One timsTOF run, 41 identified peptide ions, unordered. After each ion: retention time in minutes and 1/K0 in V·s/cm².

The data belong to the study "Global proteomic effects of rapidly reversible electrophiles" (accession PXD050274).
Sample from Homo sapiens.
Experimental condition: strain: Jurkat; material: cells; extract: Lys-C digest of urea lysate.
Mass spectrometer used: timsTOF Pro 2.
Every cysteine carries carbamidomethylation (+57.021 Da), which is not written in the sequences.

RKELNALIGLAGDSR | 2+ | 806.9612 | 30.9 min | 1.123
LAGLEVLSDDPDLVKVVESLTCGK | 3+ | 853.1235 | 53.6 min | 1.063
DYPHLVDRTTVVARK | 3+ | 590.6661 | 23.2 min | 0.884
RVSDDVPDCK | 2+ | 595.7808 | 15.6 min | 0.870
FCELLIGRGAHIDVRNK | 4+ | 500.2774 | 28.1 min | 0.849
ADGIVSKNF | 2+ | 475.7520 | 25.3 min | 0.812
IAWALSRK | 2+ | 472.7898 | 25.2 min | 0.827
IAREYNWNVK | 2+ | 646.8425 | 23.4 min | 0.958
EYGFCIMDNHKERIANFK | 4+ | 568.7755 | 29.3 min | 0.849
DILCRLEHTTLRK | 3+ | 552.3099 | 29.0 min | 0.820
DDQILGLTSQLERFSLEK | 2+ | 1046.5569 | 45.7 min | 1.256
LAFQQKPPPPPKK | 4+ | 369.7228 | 19.2 min | 0.721
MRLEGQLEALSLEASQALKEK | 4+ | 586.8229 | 41.5 min | 0.903
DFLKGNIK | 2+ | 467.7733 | 23.9 min | 0.831
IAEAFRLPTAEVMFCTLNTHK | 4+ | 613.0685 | 41.4 min | 0.918
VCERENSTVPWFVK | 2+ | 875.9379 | 32.0 min | 1.076
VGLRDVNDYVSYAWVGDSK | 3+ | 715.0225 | 38.3 min | 0.893
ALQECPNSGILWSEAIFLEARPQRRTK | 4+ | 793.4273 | 39.5 min | 0.983
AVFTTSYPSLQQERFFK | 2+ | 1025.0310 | 36.1 min | 1.220
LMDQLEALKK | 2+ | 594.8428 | 27.7 min | 0.938
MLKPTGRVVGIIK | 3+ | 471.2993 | 25.1 min | 0.831
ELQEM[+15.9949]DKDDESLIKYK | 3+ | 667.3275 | 23.9 min | 0.928
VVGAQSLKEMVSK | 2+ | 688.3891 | 27.1 min | 1.033
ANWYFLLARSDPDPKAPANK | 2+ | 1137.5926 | 36.0 min | 1.270
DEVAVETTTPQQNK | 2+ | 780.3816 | 19.9 min | 0.992
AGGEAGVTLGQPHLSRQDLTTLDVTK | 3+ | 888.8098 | 31.6 min | 1.042
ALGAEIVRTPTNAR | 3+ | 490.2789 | 25.3 min | 0.842
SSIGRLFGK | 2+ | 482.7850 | 26.7 min | 0.846
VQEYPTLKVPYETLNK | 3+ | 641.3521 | 32.6 min | 0.855
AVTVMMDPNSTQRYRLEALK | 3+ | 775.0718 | 31.1 min | 0.987
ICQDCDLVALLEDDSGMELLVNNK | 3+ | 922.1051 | 52.4 min | 1.118
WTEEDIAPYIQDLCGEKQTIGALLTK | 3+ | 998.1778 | 48.2 min | 1.038
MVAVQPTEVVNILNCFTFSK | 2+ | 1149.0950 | 53.2 min | 1.255
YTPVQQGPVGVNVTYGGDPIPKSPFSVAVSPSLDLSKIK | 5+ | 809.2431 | 42.5 min | 1.061
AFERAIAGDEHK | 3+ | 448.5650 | 16.8 min | 0.765
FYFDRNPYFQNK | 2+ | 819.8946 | 32.1 min | 1.051
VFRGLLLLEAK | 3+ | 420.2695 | 37.6 min | 0.742
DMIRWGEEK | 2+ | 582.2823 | 26.7 min | 0.913
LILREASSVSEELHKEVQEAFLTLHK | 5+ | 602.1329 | 43.0 min | 0.862
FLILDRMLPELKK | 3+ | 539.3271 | 39.9 min | 0.808
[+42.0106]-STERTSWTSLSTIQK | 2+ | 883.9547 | 31.6 min | 1.100